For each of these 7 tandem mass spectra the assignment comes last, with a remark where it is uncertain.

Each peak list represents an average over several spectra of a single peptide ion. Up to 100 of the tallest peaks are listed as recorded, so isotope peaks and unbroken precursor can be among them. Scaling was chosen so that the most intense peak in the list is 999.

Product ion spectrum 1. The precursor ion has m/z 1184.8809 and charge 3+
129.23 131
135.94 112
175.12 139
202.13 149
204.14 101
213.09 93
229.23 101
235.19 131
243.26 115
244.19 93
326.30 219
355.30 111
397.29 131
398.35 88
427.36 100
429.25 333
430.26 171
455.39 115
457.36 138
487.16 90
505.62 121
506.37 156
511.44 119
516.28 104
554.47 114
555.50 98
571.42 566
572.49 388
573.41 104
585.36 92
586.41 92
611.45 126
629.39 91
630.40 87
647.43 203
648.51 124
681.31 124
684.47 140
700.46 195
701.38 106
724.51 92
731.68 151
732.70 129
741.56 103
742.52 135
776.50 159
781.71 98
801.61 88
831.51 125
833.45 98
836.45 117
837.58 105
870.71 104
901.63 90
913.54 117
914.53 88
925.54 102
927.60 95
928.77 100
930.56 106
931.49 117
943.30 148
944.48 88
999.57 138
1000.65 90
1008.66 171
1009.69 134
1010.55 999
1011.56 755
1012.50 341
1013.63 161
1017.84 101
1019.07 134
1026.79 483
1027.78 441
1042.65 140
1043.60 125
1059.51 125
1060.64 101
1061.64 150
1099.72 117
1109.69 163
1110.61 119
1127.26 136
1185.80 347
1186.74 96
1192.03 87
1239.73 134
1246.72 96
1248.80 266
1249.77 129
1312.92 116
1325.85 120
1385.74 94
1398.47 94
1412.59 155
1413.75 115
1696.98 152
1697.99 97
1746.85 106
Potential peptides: {"MPSEDSLAVEIETVPIDANESSEVPHEQQTDR": "probable"}
Modifications: none
Elemental formula: C147H234N40O60S
Calculated mass: 3551.6210 Da
Explained intensity: 26%
Residues whose order the peaks leave open: M1-P2, S3-A8, I11-V14, P15-S21, S22-E23, Q28-D31
Peak labels:
- 175.12: y1
- 229.23: b2
- 457.36: y7^2+
- 629.39: y5-H2O or b6-H2O
- 647.43: y5
- 776.50: y6
- 831.51: b8
- 913.54: y7
- 930.56: b9
- 1010.55: y8
- 1011.56: y8 isotope
- 1026.79: y18^2+
- 1059.51: b10
- 1060.64: b10 isotope
- 1109.69: y9
- 1110.61: y9 isotope
- 1325.85: y11

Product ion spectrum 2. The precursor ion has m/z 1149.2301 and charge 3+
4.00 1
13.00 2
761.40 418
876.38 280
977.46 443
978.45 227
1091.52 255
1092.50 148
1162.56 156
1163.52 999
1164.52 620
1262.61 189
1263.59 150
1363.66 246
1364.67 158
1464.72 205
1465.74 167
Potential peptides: {"LGVPPEEAGAAVAAESSTGTWTTVWTDGLTSLDR": "probable"}
Modifications: none
Elemental formula: C150H233N39O54
Calculated mass: 3444.6685 Da
Explained intensity: 97%
Species: Zea mays
Residues whose order the peaks leave open: L1-V12, A14-W21, G28-R34
Peak labels:
- 761.40: y7
- 876.38: y8
- 977.46: y9
- 978.45: y9 isotope
- 1091.52: b12
- 1162.56: b13
- 1163.52: y10
- 1164.52: y10 isotope
- 1262.61: y11
- 1263.59: y11 isotope
- 1363.66: y12
- 1364.67: y12 isotope
- 1464.72: y13
- 1465.74: y13 isotope

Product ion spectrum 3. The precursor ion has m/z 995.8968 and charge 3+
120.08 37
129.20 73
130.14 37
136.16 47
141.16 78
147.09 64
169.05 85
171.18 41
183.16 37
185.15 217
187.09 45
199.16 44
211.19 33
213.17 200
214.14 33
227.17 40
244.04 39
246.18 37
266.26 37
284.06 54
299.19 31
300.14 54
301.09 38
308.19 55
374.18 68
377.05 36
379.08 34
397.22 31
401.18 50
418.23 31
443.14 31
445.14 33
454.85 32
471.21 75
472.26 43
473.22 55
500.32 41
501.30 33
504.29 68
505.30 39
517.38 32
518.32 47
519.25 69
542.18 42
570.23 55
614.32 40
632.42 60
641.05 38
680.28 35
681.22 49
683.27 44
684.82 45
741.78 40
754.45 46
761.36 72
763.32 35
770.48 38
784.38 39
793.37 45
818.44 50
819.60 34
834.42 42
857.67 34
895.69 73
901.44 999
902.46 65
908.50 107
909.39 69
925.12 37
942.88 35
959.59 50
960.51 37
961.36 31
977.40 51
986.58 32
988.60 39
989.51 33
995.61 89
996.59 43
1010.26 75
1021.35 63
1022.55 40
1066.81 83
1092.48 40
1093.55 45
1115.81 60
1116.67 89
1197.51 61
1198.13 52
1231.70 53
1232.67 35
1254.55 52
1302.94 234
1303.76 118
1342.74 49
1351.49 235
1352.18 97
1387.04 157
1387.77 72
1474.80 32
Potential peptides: {"LVAPPLYVLTTQ(deam)TLDKDQGISVLTTAVK": "probable"}
Modifications: deamidation on Q12
Elemental formula: C136H229N31O43
Calculated mass: 2984.6686 Da
Explained intensity: 43%
Residues whose order the peaks leave open: L1-V2, P5-L6, L9-L14, D15-K16, G19-I20, S21-V22, T25-A26
Peak labels:
- 136.16: imm Y
- 147.09: y1
- 185.15: a2
- 213.17: b2
- 246.18: y2
- 284.06: b3
- 418.23: y4
- 519.25: y5
- 632.42: y6
- 754.45: b7
- 818.44: y8
- 819.60: y8 isotope
- 901.44: y25^3+
- 988.60: y10
- 1066.81: y20^2+
- 1116.67: y11
- 1198.13: y22^2+
- 1231.70: y12
- 1232.67: y12 isotope
- 1302.94: y24^2+
- 1351.49: y25^2+
- 1387.04: y26^2+
- 1474.80: y14

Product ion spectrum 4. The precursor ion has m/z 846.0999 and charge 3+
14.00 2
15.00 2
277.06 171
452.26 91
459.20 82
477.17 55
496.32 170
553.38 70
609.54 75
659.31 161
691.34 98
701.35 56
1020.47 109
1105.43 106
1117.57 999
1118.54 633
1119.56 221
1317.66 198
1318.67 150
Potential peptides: {"M(ox)ELSTLTQAN(deam)ISLPFITATADGPK": "uncertain", "M(ox)ELSTLTQ(deam)ANISLPFITATADGPK": "outside chance"}
Peak labels under the best match:
- 277.06: b2
- 459.20: b4-H2O
- 477.17: b4
- 496.32: b9^2+
- 659.31: y7
- 691.34: b6
- 701.35: b13-H2O^2+
- 1020.47: y10
- 1117.57: y11
- 1317.66: y13
- 1318.67: y13 isotope

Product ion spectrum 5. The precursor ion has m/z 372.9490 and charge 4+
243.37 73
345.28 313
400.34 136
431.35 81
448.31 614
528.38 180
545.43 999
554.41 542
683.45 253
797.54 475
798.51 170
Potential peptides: {"PHNVMIDHELRK": "probable"}
Modifications: none
Elemental formula: C64H105N21O18S
Calculated mass: 1487.7667 Da
Explained intensity: 66%
Species: Zea mays
Residues whose order the peaks leave open: P1-V4, M5-I6, D7-H8, E9-K12
Peak labels:
- 431.35: b4-NH3
- 448.31: b4
- 528.38: y4-NH3 or b9-H2O^2+
- 545.43: y4
- 797.54: y6
- 798.51: y6 isotope

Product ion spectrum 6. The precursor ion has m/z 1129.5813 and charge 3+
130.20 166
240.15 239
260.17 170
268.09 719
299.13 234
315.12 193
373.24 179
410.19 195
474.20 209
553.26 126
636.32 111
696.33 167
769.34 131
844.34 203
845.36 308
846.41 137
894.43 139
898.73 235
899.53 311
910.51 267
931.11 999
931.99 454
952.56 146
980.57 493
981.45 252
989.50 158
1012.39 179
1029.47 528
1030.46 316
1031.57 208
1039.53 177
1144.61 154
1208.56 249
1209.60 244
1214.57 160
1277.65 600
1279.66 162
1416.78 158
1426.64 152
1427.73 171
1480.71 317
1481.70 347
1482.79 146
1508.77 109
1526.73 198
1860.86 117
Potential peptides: {"NLSQQC(cam)LNALAN(deam)VVPGLIGGSADLASSNM(ox)TLLK": "outside chance", "NLSQQC(cam)LN(deam)ALANVVPGLIGGSADLASSNM(ox)TLLK": "outside chance", "NLSQQ(deam)C(cam)LNALANVVPGLIGGSADLASSNM(ox)TLLK": "outside chance", "NLSQ(deam)QC(cam)LNALANVVPGLIGGSADLASSNM(ox)TLLK": "outside chance"}
Peak labels under the best match:
- 260.17: y2
- 315.12: b3
- 373.24: y3
- 474.20: y4
- 553.26: b5-H2O
- 844.34: b7
- 931.11: y19^2+
- 980.57: y9 or y20^2+
- 1012.39: b9-NH3
- 1029.47: b9
- 1030.46: b9 isotope
- 1208.56: y11
- 1279.66: y12
- 1427.73: b13
- 1480.71: y15
- 1481.70: y15 isotope
- 1508.77: b14-H2O
- 1526.73: b14
- 1860.86: y19

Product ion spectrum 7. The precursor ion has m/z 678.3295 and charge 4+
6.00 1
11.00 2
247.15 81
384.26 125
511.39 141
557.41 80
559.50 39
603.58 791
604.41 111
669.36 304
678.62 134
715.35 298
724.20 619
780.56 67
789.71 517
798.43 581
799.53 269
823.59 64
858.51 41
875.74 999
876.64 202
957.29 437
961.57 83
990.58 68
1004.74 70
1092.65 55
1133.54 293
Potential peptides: {"M(ox)VHN(deam)GIEYGDMQLIAEAYDVLRR": "probable"}
Modifications: oxidation on M1 and deamidation on N4
Elemental formula: C117H184N32O38S2
Calculated mass: 2709.2891 Da
Explained intensity: 89%
Residues whose order the peaks leave open: M1-V2, N4-I6, G9-D10, Q12-L13, E16-R23
Peak labels:
- 247.15: b2
- 384.26: b3
- 511.39: y8^2+
- 603.58: y10^2+
- 669.36: b6
- 715.35: y12-H2O^2+ or y12-NH3^2+
- 724.20: y12^2+
- 780.56: y13-H2O^2+
- 789.71: y13^2+
- 798.43: b7
- 799.53: b7 isotope
- 875.74: y15^2+
- 957.29: y16^2+
- 961.57: b8
- 990.58: a9
- 1092.65: y9
- 1133.54: b10

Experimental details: Taxonomy: Zea mays. Method used for fragmentation: HCD. Fragment masses are of low resolution, good to about 0.5 m/z.